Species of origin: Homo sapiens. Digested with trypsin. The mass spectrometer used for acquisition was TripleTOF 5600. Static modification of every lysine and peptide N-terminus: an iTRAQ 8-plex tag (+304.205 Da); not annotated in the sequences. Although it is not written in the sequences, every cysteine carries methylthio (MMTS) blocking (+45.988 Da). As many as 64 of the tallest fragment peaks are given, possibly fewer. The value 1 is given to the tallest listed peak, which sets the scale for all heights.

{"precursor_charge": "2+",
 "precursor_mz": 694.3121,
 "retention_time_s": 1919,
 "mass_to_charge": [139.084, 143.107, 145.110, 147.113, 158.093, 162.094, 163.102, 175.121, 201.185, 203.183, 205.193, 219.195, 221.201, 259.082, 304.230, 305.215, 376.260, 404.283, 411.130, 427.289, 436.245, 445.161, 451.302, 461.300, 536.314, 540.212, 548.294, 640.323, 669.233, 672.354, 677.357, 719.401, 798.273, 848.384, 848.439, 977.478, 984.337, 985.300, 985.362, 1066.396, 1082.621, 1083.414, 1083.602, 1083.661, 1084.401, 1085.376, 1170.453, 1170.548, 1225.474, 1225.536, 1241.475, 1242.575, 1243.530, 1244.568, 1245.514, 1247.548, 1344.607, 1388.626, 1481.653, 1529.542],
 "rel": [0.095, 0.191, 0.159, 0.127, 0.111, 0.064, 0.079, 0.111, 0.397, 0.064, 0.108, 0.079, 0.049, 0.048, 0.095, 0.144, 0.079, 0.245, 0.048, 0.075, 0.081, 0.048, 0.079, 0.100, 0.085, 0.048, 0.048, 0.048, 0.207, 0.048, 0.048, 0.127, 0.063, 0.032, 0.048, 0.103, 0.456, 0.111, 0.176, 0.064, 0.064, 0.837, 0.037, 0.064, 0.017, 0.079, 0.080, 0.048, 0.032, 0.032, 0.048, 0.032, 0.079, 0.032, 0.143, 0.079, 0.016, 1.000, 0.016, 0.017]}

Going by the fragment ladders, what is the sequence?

The neutral mass of the precursor (m/z 694.3121, 2+) is 1386.610 Da.

Take water plus a proton (19.018) as the start and read the y series from the C-terminus:
y1 175.121: +156.103 = R
y? 669.233: +494.112 = an unread stretch
y? 798.273: +129.040 = E
y? 984.337: +186.064 = possibly W, or A + D, or E + G (order not shown)
What remains between the final y ion and the whole peptide (MH+)? 403.28 = V with the terminal +304.21

b series, N-terminal end first, starting from the mass of a proton (1.007):
b1 404.283: +403.276 = V with the terminal +304.21
b2 461.300: +57.017 = G
b4 719.401: +258.101 = perhaps E + E
b5 848.439: +129.038 = E
b6 977.478: +129.039 = E
End of the b ladder to MH+ - H2O: 392.13 = an unread stretch

The complement of y 798.273 lies 129.05 from b 461.300: E
The complement of y 175.121 lies 236.03 from b 977.478: possibly C(+45.99) + S (order not shown)

So far the sequence reads VGEEEE<gap 236.03>R, with masses in place of the unread parts.

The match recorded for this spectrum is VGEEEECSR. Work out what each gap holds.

236.03 = C[Methylthio]S (calculated 236.029)
Calculated mass 1386.606 Da; observed 1386.610 Da.

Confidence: near certain
Annotation: 175.12 is y1+; 669.23 is y5+; 798.27 is y6+; 984.34 is y8+; 404.28 is b1+; 461.30 is b2+; 719.40 is b4+; 848.44 is b5+; 977.48 is b6+; 158.09 is y1-NH3+; 445.16 is GEEE internal; 305.22 is intact tag